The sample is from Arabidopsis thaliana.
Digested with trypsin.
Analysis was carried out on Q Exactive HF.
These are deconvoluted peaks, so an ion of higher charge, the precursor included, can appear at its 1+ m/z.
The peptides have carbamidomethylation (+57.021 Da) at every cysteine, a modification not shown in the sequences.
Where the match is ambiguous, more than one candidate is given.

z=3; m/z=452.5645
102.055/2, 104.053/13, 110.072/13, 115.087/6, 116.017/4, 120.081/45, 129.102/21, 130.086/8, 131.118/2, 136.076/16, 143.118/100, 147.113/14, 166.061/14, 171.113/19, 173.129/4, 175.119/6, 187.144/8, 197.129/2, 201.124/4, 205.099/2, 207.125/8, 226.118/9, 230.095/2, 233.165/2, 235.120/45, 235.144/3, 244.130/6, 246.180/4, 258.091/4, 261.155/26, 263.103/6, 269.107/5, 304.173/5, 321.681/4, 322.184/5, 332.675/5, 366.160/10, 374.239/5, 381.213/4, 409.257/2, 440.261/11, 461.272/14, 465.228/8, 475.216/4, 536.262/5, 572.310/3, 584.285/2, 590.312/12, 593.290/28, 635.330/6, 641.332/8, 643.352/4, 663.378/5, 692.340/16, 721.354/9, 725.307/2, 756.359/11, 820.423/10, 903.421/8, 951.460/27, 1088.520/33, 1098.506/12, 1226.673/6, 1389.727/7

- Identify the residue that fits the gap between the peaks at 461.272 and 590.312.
  Between the peaks lies a gap of 129.040, matching glutamate (E), for which the residue mass is 129.043.

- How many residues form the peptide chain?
  It has 12 residues.

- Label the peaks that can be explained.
  m/z 102.055: Imm-E
m/z 104.053: Imm-M
m/z 110.072: Imm-H
m/z 129.102: y1-H2O
m/z 130.086: y1-NH3
m/z 143.118: a2
m/z 147.113: y1
m/z 171.113: b2
m/z 173.129: int SI-CO
m/z 201.124: int SI
m/z 207.125: int PH-CO
m/z 235.120: int PH
m/z 244.130: y2-NH3
m/z 261.155: y2
m/z 269.107: int HM
m/z 366.160: int PHM
m/z 374.239: y3
m/z 461.272: y4
m/z 465.228: int PHMV
m/z 536.262: b5
m/z 572.310: y5-H2O
m/z 584.285: y10-H2O++
m/z 590.312: y5
m/z 593.290: y10++
m/z 635.330: b6
m/z 721.354: y6
m/z 725.307: int PHMVME
m/z 820.423: y7
m/z 951.460: y8
m/z 1088.520: y9

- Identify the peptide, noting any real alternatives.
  {"GLPHMVMESINK": 0.99}

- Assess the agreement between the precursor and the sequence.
  Using the theoretical m/z of 452.5652, one obtains an error of -1.5 ppm.

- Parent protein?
  Actin-related protein 4 (ARP4, Q84M92), residues 336 to 347; number of other genes with the same peptide: 3.